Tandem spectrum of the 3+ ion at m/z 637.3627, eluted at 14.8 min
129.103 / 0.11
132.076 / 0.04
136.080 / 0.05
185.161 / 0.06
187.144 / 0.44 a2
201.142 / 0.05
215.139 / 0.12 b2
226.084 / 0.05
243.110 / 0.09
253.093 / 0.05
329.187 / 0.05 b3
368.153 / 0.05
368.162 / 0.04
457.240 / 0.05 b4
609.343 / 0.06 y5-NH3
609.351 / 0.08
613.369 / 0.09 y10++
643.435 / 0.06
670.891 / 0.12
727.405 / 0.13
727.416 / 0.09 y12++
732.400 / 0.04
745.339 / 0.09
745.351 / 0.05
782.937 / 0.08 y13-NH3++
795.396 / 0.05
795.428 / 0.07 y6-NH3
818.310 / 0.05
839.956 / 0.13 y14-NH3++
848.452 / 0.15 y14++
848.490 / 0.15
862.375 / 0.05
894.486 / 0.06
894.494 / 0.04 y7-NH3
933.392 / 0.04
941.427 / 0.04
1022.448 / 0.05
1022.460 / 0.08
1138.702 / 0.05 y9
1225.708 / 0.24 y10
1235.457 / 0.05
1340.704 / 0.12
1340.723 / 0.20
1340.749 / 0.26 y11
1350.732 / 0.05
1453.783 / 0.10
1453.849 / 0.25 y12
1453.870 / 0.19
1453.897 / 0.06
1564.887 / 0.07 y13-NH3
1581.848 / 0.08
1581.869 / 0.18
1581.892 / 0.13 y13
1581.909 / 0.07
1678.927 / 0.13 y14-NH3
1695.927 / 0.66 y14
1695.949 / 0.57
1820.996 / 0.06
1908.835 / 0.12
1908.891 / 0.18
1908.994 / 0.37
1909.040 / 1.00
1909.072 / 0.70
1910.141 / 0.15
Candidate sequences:
1. TLNQIDSVKVWPRRPT (0.90)
Theoretical neutral mass: 1909.0534 Da; Share of listed intensity explained: 34%; Cleavages seen: 6 of 15; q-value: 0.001; Precursor neutral mass: 1909.066 Da; Residues whose order the peaks leave open: T1-L2, V8-T16

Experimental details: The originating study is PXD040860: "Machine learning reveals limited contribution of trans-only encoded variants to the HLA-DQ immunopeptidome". Sample: Homo sapiens. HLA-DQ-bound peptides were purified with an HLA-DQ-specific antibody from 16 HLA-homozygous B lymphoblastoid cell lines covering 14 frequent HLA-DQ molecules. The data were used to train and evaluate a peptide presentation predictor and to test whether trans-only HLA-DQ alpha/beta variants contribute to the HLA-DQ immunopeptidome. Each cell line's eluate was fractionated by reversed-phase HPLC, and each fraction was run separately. Experimental condition: run type: fraction series; strain: IHW09084; material: HLA-homozygous B lymphoblastoid cells; medium: RPMI with 15% fetal bovine serum and sodium pyruvate; extract: HLA-DQ-bound peptides (SPVL3 antibody affinity eluate); fraction: RP-HPLC fraction 20. The experiment did not involve protease digestion of the sample. Measured on TripleTOF 5600.